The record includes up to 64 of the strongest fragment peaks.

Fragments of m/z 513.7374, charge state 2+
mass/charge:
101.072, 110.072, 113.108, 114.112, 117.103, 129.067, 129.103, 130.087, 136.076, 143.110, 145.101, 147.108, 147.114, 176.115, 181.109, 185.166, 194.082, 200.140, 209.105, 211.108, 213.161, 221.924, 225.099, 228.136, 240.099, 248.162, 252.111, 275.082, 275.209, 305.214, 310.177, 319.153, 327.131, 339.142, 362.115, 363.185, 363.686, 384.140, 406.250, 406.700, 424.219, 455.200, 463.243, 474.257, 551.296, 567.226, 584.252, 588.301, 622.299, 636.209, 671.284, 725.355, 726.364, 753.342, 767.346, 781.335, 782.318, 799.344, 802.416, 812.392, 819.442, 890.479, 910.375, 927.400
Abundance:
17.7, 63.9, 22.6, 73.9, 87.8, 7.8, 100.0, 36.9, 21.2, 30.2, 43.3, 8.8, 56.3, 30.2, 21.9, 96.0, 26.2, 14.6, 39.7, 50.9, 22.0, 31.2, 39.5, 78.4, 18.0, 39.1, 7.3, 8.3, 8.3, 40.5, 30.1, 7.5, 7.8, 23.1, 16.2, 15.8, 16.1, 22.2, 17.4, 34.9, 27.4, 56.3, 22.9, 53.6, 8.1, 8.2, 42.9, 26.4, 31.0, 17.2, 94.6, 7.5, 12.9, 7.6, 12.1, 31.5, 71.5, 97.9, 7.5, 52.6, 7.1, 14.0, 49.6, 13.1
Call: VQQSC(cam)NYK
ID confidence: high
Mods: carbamidomethylation on C5
Monoisotopic mass: 1025.4600 Da
Precursor error: +0.2 ppm
Matched intensity: 43%
Protein match: NHP2-like protein 1 (SNU13, P55769)
Taxon: Homo sapiens
Measured neutral mass: 1025.460 Da
Order not fixed by the main ion series: none
Identified fragments:
101.07 Q immonium
129.10 y1-H2O
130.09 y1-NH3
136.08 Y immonium
147.11 y1
200.14 a2
211.11 b2-NH3
228.14 b2
310.18 y2
362.12 int SC(cam)N
424.22 y3
455.20 y7-H2O^2+
567.23 y4-NH3
584.25 y4
671.28 y5
781.34 y6-H2O
782.32 y6-NH3
799.34 y6
910.38 y7-NH3
927.40 y7

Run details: The sample was prepared from Homo sapiens. The sample: material: kidney tissue; method: LC-MS/MS, Q Exactive HF. Fragmented by HCD.